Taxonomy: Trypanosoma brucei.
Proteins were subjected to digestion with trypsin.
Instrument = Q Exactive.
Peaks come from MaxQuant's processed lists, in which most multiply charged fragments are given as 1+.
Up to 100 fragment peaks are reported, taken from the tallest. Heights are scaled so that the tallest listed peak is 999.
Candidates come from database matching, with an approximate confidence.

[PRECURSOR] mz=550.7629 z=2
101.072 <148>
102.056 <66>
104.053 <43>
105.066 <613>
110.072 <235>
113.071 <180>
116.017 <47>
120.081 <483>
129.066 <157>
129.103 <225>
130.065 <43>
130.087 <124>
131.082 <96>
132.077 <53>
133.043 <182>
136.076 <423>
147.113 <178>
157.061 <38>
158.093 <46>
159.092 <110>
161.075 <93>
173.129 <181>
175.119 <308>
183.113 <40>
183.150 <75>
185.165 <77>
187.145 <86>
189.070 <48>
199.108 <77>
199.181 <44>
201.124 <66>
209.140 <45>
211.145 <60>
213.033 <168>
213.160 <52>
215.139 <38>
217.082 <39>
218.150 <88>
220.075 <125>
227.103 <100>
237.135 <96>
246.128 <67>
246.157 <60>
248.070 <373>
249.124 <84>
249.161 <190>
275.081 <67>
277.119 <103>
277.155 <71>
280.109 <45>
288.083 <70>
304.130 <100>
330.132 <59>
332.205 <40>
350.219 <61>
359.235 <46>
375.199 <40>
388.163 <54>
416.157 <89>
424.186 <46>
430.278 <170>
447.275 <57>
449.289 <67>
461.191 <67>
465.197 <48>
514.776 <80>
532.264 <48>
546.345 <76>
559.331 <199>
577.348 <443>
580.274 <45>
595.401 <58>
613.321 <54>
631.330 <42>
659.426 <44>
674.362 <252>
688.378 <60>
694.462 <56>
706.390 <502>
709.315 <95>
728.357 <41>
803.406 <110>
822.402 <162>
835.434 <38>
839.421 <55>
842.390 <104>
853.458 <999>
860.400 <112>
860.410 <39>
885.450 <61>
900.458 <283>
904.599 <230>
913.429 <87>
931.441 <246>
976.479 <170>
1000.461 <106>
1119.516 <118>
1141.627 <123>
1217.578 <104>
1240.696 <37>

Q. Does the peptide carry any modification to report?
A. Yes, the peptide is modified: carbamidomethylation on C2.

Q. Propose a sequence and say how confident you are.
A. SC[Carbamidomethyl]FEFALAR (0.99)

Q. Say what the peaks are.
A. immonium E = 102.056; immonium F = 120.081; immonium C(cam) = 133.043; y1-NH3 = 158.093; y1 = 175.119; a2 = 220.075; y2 = 246.157; b2 = 248.070; int(FEF) = 424.186; y4 = 430.278; y5 = 577.348; y6-H2O = 688.378; y6 = 706.390; y7 = 853.458